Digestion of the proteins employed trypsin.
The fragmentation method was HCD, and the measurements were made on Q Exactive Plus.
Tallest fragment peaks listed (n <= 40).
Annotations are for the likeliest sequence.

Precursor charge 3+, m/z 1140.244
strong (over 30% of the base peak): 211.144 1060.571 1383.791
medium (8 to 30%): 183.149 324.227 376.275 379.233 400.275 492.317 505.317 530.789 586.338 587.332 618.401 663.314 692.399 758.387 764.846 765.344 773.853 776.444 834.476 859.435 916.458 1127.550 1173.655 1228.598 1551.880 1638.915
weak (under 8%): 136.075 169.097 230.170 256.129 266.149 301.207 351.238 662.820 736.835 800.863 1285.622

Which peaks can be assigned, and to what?
376.275  y1 +K[+229.1629]
505.317  y2 +E
618.401  y3 +L
834.476  y5 +SE
1060.571  y7 +PE
530.789  y7^2
1173.655  y8 +L
587.332  y8^2
1383.791  y10 +PI
692.399  y10^2
1551.880  y12 +PA
776.444  y12^2
1638.915  y13 +S
301.207  b1 +[+229.1629]-A
400.275  b2 +V
586.338  b4 +GE
758.387  b6 +GD
859.435  b7 +T
916.458  b8 +G
1127.550  b10 +PN
1228.598  b11 +T
1285.622  b12 +G
169.097  internal PA
183.149  internal PI-CO
211.144  internal PI
256.129  internal TGP
266.149  internal PAP
324.227  internal PIL
379.233  internal PAPI
492.317  internal PAPIL
136.075  Imm-Y
230.170  cleaved tag

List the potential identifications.
[+229.1629]-AVGEGDTGPNTGGM[+15.9949]GAYSPAPILPESELEK[+229.1629] - 0.99

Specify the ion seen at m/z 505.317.
The ion y2 accounts for m/z 505.317: the last 2 residues (EK), charge 1+.